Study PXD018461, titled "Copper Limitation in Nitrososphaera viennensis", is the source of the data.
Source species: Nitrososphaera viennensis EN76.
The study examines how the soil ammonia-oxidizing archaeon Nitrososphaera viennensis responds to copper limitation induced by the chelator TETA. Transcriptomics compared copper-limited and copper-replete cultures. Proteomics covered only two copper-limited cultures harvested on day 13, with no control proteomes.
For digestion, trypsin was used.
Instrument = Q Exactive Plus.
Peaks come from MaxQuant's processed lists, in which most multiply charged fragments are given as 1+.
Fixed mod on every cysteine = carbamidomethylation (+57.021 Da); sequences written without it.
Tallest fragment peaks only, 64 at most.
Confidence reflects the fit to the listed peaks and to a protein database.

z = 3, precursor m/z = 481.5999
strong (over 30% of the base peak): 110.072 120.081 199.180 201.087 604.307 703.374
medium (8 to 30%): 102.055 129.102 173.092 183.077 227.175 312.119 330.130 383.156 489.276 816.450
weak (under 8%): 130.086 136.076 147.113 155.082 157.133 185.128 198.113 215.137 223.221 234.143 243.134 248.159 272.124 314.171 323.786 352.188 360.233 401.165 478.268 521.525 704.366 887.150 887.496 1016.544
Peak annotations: immonium E = 102.055, y1-H2O = 129.102, y1-NH3 = 130.086, y1 = 147.113, internal AI-CO = 157.133, internal EA-CO = 173.092, internal EA-H2O = 183.077, internal AI = 185.128, a2 = 199.180, internal EA = 201.087, internal IE-CO = 215.137, b2 = 227.175, internal IE = 243.134, internal AEA = 272.124, internal EAE-H2O = 312.119, internal IEA = 314.171, internal EAE = 330.130, y6²⁺ = 352.188, y3 = 360.233, internal EAEA = 401.165, y4 = 489.276, y5 = 604.307, y6 = 703.374, y7 = 816.450, y8 = 887.496, y9 = 1016.544
Ranking:
1. LIEAEAIVDEGRK (prob. 99%)
PTMs: none | Monoisotopic mass: 1441.7777 Da | Error: +0.1 ppm | Bonds covered: 9 of 12 | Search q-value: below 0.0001 | Source protein: Multifunctional fusion protein (rpoA, A0A060HJ87) | Residues: 921-933 | Species: Nitrososphaera viennensis | Order taken from the database: E3-A4, G11-R12